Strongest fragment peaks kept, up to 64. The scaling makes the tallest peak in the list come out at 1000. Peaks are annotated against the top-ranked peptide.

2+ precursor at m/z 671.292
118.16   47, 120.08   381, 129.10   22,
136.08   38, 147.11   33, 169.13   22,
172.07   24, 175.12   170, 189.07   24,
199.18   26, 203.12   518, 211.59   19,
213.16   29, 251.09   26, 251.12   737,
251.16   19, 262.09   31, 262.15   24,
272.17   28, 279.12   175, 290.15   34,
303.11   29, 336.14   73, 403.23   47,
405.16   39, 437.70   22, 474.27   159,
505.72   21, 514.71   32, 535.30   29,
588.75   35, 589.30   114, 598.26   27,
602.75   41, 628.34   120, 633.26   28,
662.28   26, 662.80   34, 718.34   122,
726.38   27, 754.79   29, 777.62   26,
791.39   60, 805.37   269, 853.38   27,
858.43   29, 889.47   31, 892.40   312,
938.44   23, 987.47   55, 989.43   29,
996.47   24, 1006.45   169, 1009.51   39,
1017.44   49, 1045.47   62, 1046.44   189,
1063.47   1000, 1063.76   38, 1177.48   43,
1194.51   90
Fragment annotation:
m/z 120.08: immonium F
m/z 172.07: GN internal
m/z 175.12: y1
m/z 189.07: MG internal
m/z 251.12: a2
m/z 279.12: b2
m/z 290.15: y2
m/z 303.11: MGN internal
m/z 336.14: b3
m/z 403.23: y3
m/z 437.70: y8-H2O^2+
m/z 474.27: y4
m/z 588.75: y11-H2O^2+
m/z 589.30: y5
m/z 662.28: p-H2O^2+
m/z 718.34: y6
m/z 805.37: y7
m/z 892.40: y8
m/z 989.43: y9-NH3
m/z 1006.45: y9
m/z 1045.47: y10-H2O
m/z 1046.44: y10-NH3
m/z 1063.47: y10
m/z 1177.48: y11-NH3
m/z 1194.51: y11
Candidate: FMGNSSEDALDR - very strong
Mods: none; Calculated mass: 1340.5667 Da; Explained intensity: 72%; Cleavages seen: 11 of 11; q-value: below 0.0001; From protein: Sodium/hydrogen exchanger 6 (Slc9a6, A1L3P4); Location: 653-664; Observed mass: 1340.569 Da; Order not shown by the fragments: none

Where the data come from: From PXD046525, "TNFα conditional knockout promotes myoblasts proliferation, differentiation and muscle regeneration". The sample was prepared from Mus musculus. Experimental condition: material: primary myoblasts; genotype: floxed control (Tnf flox); time: 2 days differentiation; extract: cytoplasmic protein fraction. Protease for the digest: trypsin. Setup: Orbitrap Exploris 480, HCD.